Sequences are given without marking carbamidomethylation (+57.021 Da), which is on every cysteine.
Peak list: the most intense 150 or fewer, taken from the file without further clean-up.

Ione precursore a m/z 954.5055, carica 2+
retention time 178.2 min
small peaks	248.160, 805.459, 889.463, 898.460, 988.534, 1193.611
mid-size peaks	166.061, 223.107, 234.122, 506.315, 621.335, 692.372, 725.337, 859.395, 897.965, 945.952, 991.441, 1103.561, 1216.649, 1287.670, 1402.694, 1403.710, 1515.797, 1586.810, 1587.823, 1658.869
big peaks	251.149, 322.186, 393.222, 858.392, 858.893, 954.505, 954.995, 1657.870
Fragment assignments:
* 248.160 = y(2)
* 251.149 = b(2)
* 322.186 = b(3)
* 393.222 = b(4)
* 506.315 = b(5)
* 621.335 = b(6)
* 692.372 = b(7)
* 805.459 = b(8)
* 889.463 = y(8)
* 897.965 = y(17)(2+)
* 898.460 = y(17)(2+) M+1
* 954.505 = precursor(2+)
* 988.534 = y(9)
* 1103.561 = y(10)
* 1216.649 = y(11)
* 1287.670 = y(12)
* 1402.694 = y(13)
* 1515.797 = y(14)
* 1586.810 = y(15)
* 1587.823 = y(15) M+1
* 1657.870 = y(16)
* 1658.869 = y(16) M+1
Leading candidate: IHAALDALDVDDINALTK
How sure: 0.99
Chemical formula: C83H138N22O29
Source protein: Phosphoenolpyruvate synthase (ppsA, Q88L53)
Taxon: Pseudomonas putida
Order not fixed by the main ion series: D11-L16, T17-K18

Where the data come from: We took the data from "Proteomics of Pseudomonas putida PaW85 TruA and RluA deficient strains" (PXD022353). Sampled organism(s): Pseudomonas putida KT2440. Experimental condition: strain: PaW85 (KT2440 isogenic); material: whole cells; genotype: wild type; medium: M9 glucose + casamino acids; time: mid-log phase. Protease used: trypsin. For these measurements the instrument was LTQ Orbitrap XL.